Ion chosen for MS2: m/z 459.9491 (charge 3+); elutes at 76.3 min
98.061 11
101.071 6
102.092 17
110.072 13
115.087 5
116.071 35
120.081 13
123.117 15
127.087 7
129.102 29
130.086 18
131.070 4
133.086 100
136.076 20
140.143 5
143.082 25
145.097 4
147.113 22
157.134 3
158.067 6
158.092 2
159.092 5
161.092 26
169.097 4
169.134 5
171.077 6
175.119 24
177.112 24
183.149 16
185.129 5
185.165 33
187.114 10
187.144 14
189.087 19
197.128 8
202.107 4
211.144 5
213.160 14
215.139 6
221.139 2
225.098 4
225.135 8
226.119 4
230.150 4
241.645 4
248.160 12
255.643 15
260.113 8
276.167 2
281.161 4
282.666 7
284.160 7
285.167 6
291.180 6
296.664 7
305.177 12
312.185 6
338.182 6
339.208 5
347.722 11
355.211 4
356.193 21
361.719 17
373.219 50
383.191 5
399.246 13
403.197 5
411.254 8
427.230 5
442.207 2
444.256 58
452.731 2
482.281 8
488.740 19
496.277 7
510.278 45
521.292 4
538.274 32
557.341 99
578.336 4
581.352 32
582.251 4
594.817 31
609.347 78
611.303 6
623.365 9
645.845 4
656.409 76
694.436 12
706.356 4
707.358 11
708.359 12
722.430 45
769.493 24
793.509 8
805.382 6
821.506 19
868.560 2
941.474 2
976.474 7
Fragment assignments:
175.119  y1 +R
276.167  y2 +T
373.219  y3 +P
187.114  y3 2+
444.256  y4 +A
557.341  y5 +L
656.409  y6 +V
769.493  y7 +L
868.560  y8 +V
285.167  b3 +GRA
510.278  b5 +PQ
255.643  b5 2+
609.347  b6 +V
305.177  b6 2+
722.430  b7 +L
361.719  b7 2+
821.506  b8 +V
411.254  b8 2+
158.092  y1-NH3
355.211  y3-H2O
356.193  y3-NH3
427.230  y4-NH3
296.664  b6-NH3 2+
482.281  a5
581.352  a6
694.436  a7
793.509  a8
157.134  LA-CO internal
169.097  AP internal
185.129  LA internal
185.165  VL-CO internal
213.160  VL internal
226.119  PQ internal
101.071  immonium Q
Assignment: GRAPQVLVLAPTR
Probability: 0.99
Theoretical neutral mass: 1376.8252 Da | Explained intensity: 49% | Protein: Nucleolar RNA helicase 2 (DDX21, Q9NR30) | Location: 258-270 | Observed mass: 1376.825 Da | Stretches of unproven order: G1-A3, P4-Q5

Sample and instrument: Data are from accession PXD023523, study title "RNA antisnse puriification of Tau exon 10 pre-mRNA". The origin of the sample is Homo sapiens. Sample details: strain: SH-SY5Y; material: cells; genotype: stably expressing Tau minigene; treatment: GAPDH mRNA probe pull-down (control); extract: RNA antisense purification after UV crosslinking. Digestion enzyme: trypsin. The measurements used Q Exactive HF as the mass spectrometer and HCD for fragmentation.